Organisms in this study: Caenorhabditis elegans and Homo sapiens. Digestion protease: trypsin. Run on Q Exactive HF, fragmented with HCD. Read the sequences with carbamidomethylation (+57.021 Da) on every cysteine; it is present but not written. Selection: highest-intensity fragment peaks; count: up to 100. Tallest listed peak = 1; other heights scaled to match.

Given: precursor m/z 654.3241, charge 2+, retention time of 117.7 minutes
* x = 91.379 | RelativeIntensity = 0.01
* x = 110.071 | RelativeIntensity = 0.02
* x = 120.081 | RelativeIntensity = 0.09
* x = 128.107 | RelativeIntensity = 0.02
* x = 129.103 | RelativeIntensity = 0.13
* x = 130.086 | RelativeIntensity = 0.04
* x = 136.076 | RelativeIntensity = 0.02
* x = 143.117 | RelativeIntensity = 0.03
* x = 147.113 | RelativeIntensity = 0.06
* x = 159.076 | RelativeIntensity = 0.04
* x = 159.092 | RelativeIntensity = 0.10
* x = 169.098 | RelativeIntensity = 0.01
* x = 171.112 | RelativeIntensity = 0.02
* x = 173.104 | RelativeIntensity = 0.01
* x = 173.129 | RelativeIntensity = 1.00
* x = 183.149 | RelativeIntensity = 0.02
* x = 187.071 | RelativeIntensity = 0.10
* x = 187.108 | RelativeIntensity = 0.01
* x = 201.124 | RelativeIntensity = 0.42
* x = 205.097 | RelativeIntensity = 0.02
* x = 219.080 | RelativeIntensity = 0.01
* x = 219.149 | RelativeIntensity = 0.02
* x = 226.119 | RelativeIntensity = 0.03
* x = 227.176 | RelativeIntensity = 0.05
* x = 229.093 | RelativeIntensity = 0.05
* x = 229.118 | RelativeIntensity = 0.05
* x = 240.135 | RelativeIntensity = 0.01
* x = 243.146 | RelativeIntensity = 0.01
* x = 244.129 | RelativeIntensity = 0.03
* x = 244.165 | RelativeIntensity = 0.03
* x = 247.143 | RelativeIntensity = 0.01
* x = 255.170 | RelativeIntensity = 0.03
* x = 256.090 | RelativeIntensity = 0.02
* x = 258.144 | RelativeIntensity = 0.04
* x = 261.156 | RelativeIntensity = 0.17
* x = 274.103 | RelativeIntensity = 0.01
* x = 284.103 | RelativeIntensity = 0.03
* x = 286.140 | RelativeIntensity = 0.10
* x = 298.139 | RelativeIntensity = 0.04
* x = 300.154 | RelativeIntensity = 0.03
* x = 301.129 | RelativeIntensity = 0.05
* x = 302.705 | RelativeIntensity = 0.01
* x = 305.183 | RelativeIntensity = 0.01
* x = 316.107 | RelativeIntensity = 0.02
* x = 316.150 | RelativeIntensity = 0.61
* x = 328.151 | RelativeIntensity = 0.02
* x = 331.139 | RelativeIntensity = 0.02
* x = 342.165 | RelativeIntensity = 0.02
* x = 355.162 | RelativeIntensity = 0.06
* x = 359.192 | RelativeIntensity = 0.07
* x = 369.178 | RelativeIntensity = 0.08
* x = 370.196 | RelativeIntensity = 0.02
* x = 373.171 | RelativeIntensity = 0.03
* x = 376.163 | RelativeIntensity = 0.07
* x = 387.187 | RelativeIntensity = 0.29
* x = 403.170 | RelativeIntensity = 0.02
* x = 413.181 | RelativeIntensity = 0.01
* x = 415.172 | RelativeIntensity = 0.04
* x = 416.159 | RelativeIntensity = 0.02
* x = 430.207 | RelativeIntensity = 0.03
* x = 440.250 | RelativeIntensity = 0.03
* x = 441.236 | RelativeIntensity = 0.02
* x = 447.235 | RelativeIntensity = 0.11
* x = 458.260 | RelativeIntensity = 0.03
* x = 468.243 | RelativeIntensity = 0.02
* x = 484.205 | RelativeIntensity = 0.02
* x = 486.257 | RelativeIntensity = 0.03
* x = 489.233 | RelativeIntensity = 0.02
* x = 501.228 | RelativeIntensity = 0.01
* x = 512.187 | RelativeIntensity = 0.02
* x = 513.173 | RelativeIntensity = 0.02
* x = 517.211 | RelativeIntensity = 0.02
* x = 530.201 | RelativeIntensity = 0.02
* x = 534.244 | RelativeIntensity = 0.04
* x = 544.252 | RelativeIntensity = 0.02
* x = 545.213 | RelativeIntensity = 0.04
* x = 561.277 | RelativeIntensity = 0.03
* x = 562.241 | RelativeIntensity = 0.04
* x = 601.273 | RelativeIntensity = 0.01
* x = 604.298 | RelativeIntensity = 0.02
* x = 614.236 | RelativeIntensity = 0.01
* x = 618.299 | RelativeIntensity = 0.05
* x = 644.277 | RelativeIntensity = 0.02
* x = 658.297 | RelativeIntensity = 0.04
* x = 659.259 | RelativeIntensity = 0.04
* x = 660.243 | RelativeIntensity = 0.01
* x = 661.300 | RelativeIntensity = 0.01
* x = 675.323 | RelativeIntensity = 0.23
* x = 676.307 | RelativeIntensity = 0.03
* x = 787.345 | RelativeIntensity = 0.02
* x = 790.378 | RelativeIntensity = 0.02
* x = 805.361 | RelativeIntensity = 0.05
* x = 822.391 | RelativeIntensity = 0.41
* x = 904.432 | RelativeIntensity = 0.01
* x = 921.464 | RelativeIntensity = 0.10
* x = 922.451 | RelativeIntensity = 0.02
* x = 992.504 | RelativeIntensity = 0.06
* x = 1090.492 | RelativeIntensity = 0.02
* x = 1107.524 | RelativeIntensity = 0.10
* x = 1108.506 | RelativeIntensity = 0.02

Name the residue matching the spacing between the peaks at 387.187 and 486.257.
The match is valine (V): gap 99.070, residue mass 99.068.

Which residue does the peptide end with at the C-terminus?
Lysine, symbol K.

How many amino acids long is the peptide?
12 residues.

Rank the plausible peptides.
{"SLDAVFGGNWNK": "secure, 99%"}

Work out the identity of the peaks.
y1+ 147.113
y2+ 261.156
y3+ 447.235
y4+ 561.277
y5+ 618.299
y6+ 675.323
y7+ 822.391
y8+ 921.464
y9+ 992.504
y10+ 1107.524
b2+ 201.124
b3+ 316.150
b4+ 387.187
b5+ 486.257
y1-H2O+ 129.103
y1-NH3+ 130.086
y2-H2O+ 243.146
y2-NH3+ 244.129
y3-NH3+ 430.207
y4-NH3+ 544.252
y5-NH3+ 601.273
y6-NH3+ 658.297
y7-NH3+ 805.361
y8-NH3+ 904.432
y10-NH3+ 1090.492
b3-H2O+ 298.139
b4-H2O+ 369.178
b5-H2O+ 468.243
a2+ 173.129
a4+ 359.192
a5+ 458.260
AV-CO internal 143.117
DA-CO internal 159.076
AV internal 171.112
DA internal 187.071
FG internal 205.097
VF-CO internal 219.149
GGN internal 229.093
LD internal 229.118
VF internal 247.143
DAV internal 286.140
LDA internal 300.154
NW internal 301.129
FGGN internal 376.163
NWN internal 415.172
Imm-F 120.081
Imm-W 159.092

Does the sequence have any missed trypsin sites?
Count: 0.

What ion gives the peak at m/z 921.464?
That's y8+ at m/z 921.464, in other words the last 8 residues (VFGGNWNK), charge 1+.